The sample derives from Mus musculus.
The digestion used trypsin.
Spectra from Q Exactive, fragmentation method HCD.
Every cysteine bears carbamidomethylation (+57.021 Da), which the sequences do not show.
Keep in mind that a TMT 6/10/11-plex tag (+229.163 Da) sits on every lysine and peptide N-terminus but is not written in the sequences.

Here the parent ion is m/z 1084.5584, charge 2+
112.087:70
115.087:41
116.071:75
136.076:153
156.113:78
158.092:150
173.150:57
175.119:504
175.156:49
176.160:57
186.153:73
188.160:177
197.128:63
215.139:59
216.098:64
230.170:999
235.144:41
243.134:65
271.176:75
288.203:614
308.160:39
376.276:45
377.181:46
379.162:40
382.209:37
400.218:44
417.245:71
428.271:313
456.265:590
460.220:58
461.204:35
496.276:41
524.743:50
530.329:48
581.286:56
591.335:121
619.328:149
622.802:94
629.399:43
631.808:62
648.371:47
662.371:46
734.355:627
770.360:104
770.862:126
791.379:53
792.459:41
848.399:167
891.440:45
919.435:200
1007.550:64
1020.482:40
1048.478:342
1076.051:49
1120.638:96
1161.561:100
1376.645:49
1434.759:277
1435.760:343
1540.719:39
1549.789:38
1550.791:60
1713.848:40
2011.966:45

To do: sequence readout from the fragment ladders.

With m/z 1084.5584 and charge 2+, the precursor has a neutral mass of 2167.102 Da.

The y ladder begins at 19.018 (water plus a proton) and is read from the C-terminus:
y1 175.119: +156.101 = R
y2 288.203: +113.084 = L/I
y3 417.245: +129.042 = E
y4 530.329: +113.084 = L/I
y5 629.399: +99.070 = V
y6 792.459: +163.060 = Y
y8 1007.550: +215.091 = maybe N + T, or Q + S; order not shown
y9 1120.638: +113.088 = L/I
y? 1434.759: +314.121 = maybe Q + W; order not shown
y? 1549.789: +115.030 = D
Interval from the last y ion to the full peptide (MH+): 618.32 = a stretch of undetermined residues

b ions: N-terminus first, starting mass one proton (1.007):
b2 456.265: +455.258 = maybe E + P, after taking off the terminal +229.16; order not shown
b3 619.328: +163.063 = Y
b4 734.355: +115.027 = D
b5 791.379: +57.024 = G
b6 848.399: +57.020 = G
b7 919.435: +71.036 = A
b8 1048.478: +129.043 = E
b9 1161.561: +113.083 = L/I
b11 1376.645: +215.084 = maybe N + T, or Q + S; order not shown

That gives {455.258}YDGGAEL{215.084}YVLELR; these steps do not settle the rest. I and L are not distinguished.

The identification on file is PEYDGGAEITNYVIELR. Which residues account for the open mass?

- (+229.16)-PE: calculated 455.258, observed 455.258
- TN: calculated 215.091, observed 215.084
Calculated mass 2167.100 Da; observed 2167.102 Da.

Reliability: confident, 99%
What each peak is: 175.119: y1, 288.203: y2, 417.245: y3, 530.329: y4, 629.399: y5, 792.459: y6, 1007.550: y8, 1120.638: y9, 1434.759: y13, 1549.789: y14, 456.265: b2, 619.328: b3, 734.355: b4, 791.379: b5, 848.399: b6, 919.435: b7, 1048.478: b8, 1161.561: b9, 1376.645: b11, 158.092: y1-NH3, 271.176: y2-NH3, 400.218: y3-NH3, 428.271: a2, 591.335: a3, 891.440: a7, 1020.482: a8, 1076.051: precursor-NH3²⁺, 197.128: internal IT-H2O, 215.139: internal IT, 216.098: internal TN, 243.134: internal EI, 377.181: internal NYV, 379.162: internal TNY, 112.087: imm(R-NH3), 136.076: imm(Y), 230.170: tag ion, 1435.760: y13+i, 1550.791: y14+i